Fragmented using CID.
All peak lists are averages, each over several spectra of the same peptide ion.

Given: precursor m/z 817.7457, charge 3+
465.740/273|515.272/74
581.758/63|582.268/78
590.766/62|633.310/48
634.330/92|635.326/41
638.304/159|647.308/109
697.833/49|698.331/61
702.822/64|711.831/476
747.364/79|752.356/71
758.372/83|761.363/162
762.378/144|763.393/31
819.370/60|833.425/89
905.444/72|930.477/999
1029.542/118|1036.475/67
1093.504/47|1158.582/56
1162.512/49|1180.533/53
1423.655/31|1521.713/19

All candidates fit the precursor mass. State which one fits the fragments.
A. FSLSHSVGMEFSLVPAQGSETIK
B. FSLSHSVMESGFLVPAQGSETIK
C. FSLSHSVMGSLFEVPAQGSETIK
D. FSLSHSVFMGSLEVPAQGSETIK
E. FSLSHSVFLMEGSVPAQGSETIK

Result: D, FSLSHSVFMGSLEVPAQGSETIK.

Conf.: secure
Interpreted peaks:
| m/z | ion |
|---|---|
| 930.477 | y9 |
| 711.831 | b13++ |
| 465.740 | y9++ |
| 761.363 | b14++ |
| 638.304 | b12-H2O++ |
| 762.378 | y7 |
| 1029.542 | y10 |
| 647.308 | b12++ |
| 634.330 | y6 |
| 833.425 | y8 |
| 758.372 | b7 |
| 582.268 | b11-H2O++ 13C |
| 515.272 | y10++ |
| 905.444 | b8 |
| 752.356 | b14-H2O++ |
| 1036.475 | b9 |
| 702.822 | b13-H2O++ |
| 581.758 | b11-H2O++ |
| 590.766 | b11++ |
| 1158.582 | y11 |
| 1180.533 | b11 |
| 1162.512 | b11-H2O |
| 1093.504 | b10 |
| 635.326 | y6 13C |
| 763.393 | y7 13C |
| 1521.713 | b14 |